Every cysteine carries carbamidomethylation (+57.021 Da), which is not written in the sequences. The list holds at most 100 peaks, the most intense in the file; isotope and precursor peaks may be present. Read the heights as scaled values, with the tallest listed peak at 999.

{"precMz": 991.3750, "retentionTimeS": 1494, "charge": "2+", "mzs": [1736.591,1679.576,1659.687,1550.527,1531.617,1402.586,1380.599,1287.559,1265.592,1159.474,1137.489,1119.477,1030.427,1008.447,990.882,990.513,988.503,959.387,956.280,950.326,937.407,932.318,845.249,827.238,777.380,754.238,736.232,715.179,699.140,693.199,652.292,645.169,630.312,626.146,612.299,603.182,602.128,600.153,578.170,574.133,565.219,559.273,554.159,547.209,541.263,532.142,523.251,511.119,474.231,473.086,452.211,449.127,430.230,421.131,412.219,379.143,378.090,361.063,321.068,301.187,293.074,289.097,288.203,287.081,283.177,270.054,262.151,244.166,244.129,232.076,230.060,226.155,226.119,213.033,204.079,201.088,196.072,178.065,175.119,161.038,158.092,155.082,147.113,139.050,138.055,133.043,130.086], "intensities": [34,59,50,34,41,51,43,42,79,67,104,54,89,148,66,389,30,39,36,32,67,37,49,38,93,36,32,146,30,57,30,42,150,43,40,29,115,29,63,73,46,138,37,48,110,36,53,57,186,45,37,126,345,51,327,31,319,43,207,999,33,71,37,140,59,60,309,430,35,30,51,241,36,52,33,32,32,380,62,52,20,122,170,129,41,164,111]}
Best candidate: CCGAEDKEACFAEEGPK, carrying an aluminium ion in place of three protons (+23.958 Da) at an undetermined site
Confidence: probable
Lower-ranked matches: nothing close
Protein: Albumin (ALB, A0A3Q2I2E9)
Location: 618-634
Annotated peaks: 130.086 [y1-NH3], 133.043 [a1], 147.113 [y1], 155.082 [internal GP], 201.088 [internal EA], 204.079 [internal AC-CO], 226.155 [y2-H2O], 232.076 [internal AC], 244.129 [internal DK], 244.166 [y2], 283.177 [y3-H2O], 289.097 [internal CGA], 293.074 [a2], 301.187 [y3], 321.068 [b2], 378.090 [b3], 379.143 [internal ACF], 412.219 [y4-H2O], 421.131 [a4], 430.230 [y4], 449.127 [b4], 541.263 [y5-H2O], 559.273 [y5], 574.133 [a5], 602.128 [b5], 603.182 [b10++], 612.299 [y6-H2O], 630.312 [y6], 699.140 [b6-H2O], 777.380 [y7], 827.238 [b7-H2O], 845.249 [b7], 937.407 [y8], 956.280 [b8-H2O], 1008.447 [y9], 1119.477 [y10-H2O], 1137.489 [y10], 1265.592 [y11], 1380.599 [y12]

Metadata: Taxonomy: Equus caballus. Sample conditions: material: synovial fluid; health: osteochondrosis; extract: ProteoMiner low-abundance protein enrichment, on-bead tryptic digest. Enzyme: trypsin. Acquired on Q Exactive.